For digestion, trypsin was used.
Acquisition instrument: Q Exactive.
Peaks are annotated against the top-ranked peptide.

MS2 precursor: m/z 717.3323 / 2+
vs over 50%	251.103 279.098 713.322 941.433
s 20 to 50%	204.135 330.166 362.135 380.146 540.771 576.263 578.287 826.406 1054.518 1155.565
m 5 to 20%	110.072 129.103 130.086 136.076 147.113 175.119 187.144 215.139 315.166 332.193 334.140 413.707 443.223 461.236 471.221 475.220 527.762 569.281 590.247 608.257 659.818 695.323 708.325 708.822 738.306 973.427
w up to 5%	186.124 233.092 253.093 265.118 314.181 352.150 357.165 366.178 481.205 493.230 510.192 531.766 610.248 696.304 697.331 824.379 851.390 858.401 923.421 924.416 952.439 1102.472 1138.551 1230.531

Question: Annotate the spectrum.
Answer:
- 147.113: y_1
- 204.135: y_2
- 332.193: y_3
- 461.236: y_4
- 576.263: y_5
- 713.322: y_6
- 357.165: y_6²⁺
- 826.406: y_7
- 413.707: y_7²⁺
- 941.433: y_8
- 471.221: y_8²⁺
- 1054.518: y_9
- 527.762: y_9²⁺
- 1155.565: y_10
- 578.287: y_10²⁺
- 659.818: y_11²⁺
- 279.098: b_2
- 380.146: b_3
- 493.230: b_4
- 608.257: b_5
- 858.401: b_7
- 973.427: b_8
- 1102.472: b_9
- 1230.531: b_10
- 129.103: y_1-H2O
- 130.086: y_1-NH3
- 186.124: y_2-H2O
- 314.181: y_3-H2O
- 315.166: y_3-NH3
- 443.223: y_4-H2O
- 923.421: y_8-H2O
- 569.281: y_10-H2O²⁺
- 362.135: b_3-H2O
- 475.220: b_4-H2O
- 590.247: b_5-H2O
- 251.103: a_2
- 352.150: a_3
- 708.325: p-H2O²⁺
- 708.822: p-NH3²⁺
- 187.144: int. TL-CO
- 215.139: int. TL
- 253.093: int. HD
- 265.118: int. YT
- 330.166: int. TLD
- 366.178: int. DIH
- 481.205: int. DIHD
- 510.192: int. HDEQ
- 110.072: Imm-H
- 136.076: Imm-Y

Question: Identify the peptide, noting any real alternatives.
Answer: DYTLDIHDEQGK
Confidence: almost certain, 99%

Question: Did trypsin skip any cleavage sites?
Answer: The peptide contains none.

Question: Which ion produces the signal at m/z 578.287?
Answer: The signal at m/z 578.287 is annotated y_10²⁺: the last 10 residues (TLDIHDEQGK), charge 2+.

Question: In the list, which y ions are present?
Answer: y1, y2, y3, y4, y5, y6, y7, y8, y9, y10 and y11.

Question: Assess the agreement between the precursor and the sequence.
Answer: Calculated m/z 717.3308 implies an error of +2.1 ppm.